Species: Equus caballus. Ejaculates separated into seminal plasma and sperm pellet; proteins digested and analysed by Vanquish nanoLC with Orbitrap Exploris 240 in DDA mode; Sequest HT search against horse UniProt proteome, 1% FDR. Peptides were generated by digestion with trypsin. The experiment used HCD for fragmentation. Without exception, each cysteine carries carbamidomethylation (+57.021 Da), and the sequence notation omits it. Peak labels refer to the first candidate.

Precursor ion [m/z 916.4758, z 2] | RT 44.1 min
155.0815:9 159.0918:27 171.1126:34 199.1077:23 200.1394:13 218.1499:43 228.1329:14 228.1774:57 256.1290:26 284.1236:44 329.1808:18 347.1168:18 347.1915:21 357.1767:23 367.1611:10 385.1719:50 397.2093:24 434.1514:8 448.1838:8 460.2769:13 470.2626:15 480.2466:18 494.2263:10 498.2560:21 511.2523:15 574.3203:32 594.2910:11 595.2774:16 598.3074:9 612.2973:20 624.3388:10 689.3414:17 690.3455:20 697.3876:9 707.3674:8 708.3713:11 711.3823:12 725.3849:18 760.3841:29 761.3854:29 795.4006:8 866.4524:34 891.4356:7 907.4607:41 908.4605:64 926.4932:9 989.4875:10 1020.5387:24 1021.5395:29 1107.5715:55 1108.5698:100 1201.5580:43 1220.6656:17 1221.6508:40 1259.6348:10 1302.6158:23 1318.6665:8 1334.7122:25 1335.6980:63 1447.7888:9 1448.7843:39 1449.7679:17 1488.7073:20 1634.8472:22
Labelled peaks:
  1107.5715 y10
  385.1719 b4
  284.1236 int. PGE
  218.1499 y2
  907.4607 y8
  171.1126 a2
  574.3203 y5
  760.3841 y7
  1021.5395 y9 iso1
  256.1290 b3
  1334.7122 y12
  397.2093 int. PGEL
  1020.5387 y9
  357.1767 a4
  199.1077 b2
  498.2560 b5
  347.1915 y3
  612.2973 b6
  725.3849 b7
  329.1808 y3-18
  480.2466 b5-18
  689.3414 y6
  1220.6656 y11
  595.2774 b6-17
  470.2626 a5
  511.2523 int. PGELN
  228.1329 a3
  460.2769 y4
  200.1394 y2-18
  594.2910 b6-18
  624.3388 int. PGELNL
  367.1611 b4-18
  697.3876 a7
  1447.7888 y13
  155.0815 int. PG
  707.3674 b7-18
  448.1838 int. FADN
Likeliest peptide: TPGELNLSLFADNLEAK
Probability correct: 99%
Next best: none close
PTMs: none
Molecular formula: C81H130N20O28
Monoisotopic mass: 1830.9363 Da
Mass error: +0.4 ppm
Cleavages seen: 14 of 16
Taxon: Equus caballus
Order not fixed by the main ion series: T1-P2, A16-K17